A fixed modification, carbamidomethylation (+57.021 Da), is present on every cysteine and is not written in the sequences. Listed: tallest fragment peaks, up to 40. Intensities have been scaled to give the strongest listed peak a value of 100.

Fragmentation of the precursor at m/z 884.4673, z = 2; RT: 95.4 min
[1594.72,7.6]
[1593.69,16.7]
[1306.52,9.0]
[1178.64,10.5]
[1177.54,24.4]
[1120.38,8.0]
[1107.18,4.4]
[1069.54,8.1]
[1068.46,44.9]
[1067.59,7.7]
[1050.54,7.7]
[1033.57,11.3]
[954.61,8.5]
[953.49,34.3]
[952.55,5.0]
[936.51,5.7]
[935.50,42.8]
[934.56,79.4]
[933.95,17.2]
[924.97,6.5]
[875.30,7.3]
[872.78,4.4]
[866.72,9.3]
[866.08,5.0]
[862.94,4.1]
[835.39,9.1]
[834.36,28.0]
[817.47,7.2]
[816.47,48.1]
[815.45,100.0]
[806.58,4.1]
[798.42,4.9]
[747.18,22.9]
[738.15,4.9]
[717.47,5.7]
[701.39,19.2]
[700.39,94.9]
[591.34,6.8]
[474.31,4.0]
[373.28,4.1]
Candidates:
* RSDLTGANSIYSVEKK 90%
PTMs: none | Calculated mass: 1766.9163 Da | Precursor error: +2.1 ppm | Share of listed intensity explained: 32% | Cleavages seen: 4 of 15 | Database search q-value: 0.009 | Taxon: Saccharomyces cerevisiae
Fragment matches: 866.72 [y7+] | 953.49 [y8+] | 1067.59 [y9+] | 806.58 [y15++] | 701.39 [b7+] | 815.45 [b8+] | 1050.54 [y9-NH3+] | 798.42 [b8-NH3+] | 816.47 [b8+ M+1] | 954.61 [y8+ M+1]

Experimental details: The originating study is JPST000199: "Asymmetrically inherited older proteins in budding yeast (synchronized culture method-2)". Species: Saccharomyces cerevisiae. Experimental condition: run type: fraction series; material: daughter cells; time: one synchronized cell cycle from virgin G1 cells; fraction: 2. Digestion was done with trypsin. Run on LTQ Orbitrap. Fragment tolerance: 0.5 m/z.